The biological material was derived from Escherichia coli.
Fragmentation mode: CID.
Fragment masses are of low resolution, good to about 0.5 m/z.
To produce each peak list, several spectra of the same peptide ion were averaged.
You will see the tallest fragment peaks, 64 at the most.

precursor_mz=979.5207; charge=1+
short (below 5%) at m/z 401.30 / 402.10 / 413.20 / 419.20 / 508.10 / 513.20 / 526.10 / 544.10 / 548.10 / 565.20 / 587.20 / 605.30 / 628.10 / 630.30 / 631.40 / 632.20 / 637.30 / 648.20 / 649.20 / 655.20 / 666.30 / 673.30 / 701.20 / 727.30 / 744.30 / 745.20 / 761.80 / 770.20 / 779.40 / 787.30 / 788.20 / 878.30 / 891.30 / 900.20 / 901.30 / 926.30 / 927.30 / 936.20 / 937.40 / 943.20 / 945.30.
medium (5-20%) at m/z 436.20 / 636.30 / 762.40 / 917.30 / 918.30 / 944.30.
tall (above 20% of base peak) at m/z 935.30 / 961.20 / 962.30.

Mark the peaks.
y3+: 436.20
y6+: 779.40
b6-H2O+: 673.30
y5+: 666.30
y4+: 565.20

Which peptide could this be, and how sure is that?
TVLTEFNR (99%)

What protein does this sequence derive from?
DNA gyrase subunit A (gyrA, P0AES4), residues 658 to 665.

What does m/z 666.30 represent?
The identity of the m/z 666.30 peak is y5+: the last 5 residues (TEFNR), charge 1+.

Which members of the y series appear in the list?
y3, y4, y5 and y6.